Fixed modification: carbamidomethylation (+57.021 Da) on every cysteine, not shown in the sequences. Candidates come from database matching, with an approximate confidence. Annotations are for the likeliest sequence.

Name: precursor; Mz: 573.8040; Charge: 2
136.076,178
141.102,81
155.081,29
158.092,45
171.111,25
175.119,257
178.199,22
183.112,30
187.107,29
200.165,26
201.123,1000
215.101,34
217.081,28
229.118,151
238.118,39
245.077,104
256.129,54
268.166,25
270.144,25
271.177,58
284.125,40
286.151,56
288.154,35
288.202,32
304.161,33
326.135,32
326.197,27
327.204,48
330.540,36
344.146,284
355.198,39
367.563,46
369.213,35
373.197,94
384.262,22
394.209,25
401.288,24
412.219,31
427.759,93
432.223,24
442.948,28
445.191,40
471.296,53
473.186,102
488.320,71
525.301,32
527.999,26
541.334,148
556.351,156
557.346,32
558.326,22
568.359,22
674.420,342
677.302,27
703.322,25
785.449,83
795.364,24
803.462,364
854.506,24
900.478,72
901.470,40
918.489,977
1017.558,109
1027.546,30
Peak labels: -
Possible peptides: no peptide assigned
Measured neutral mass: 1145.593 Da

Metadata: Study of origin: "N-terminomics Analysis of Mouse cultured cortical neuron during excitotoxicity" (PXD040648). Source organism: Mus musculus. Sample details: strain: C57BL/6; material: primary cortical neurons (embryonic, 7 days in vitro); medium: neurobasal medium with B27; extract: N-terminal peptide enrichment (TAILS); fraction: fraction 1. Digestion was done with trypsin. Fragment spectra were generated by HCD and measured on LTQ Orbitrap.